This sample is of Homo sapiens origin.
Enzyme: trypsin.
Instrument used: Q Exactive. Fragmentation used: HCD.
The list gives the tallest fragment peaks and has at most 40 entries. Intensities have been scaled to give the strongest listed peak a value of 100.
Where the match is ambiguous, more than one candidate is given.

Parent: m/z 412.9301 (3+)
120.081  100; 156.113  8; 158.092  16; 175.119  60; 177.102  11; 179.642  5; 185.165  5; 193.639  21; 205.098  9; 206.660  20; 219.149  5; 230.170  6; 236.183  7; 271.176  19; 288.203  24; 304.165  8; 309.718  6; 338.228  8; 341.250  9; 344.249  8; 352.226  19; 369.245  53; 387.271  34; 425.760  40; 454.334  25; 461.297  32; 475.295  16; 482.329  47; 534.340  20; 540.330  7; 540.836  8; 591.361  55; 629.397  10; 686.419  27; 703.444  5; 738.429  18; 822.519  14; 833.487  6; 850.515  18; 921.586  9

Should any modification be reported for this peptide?
Yes. Modification list: a TMT 6/10/11-plex tag on the N-terminus.

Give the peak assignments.
175.119  y1 +R
288.203  y2 +L
387.271  y3 +V
534.340  y4 +F
591.361  y5 +G
738.429  y6 +F
193.639  b1(2+) +[TMT6plex]-R
703.444  b4 +LFG
352.226  b4(2+)
850.515  b5 +F
425.760  b5(2+)
475.295  b6(2+) +V
158.092  y1-NH3
271.176  y2-NH3
482.329  b2-NH3
629.397  b3-NH3
686.419  b4-NH3
833.487  b5-NH3
822.519  a5
177.102  internal-FG-CO
205.098  internal-FG
304.165  internal-GFV
120.081  imm. F
230.170  whole tag

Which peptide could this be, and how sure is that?
[TMT6plex]-RLFGFVLR - very high, 99%

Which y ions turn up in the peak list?
y1, y2, y3, y4, y5 and y6.

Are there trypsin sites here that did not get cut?
1, C-terminal to R1.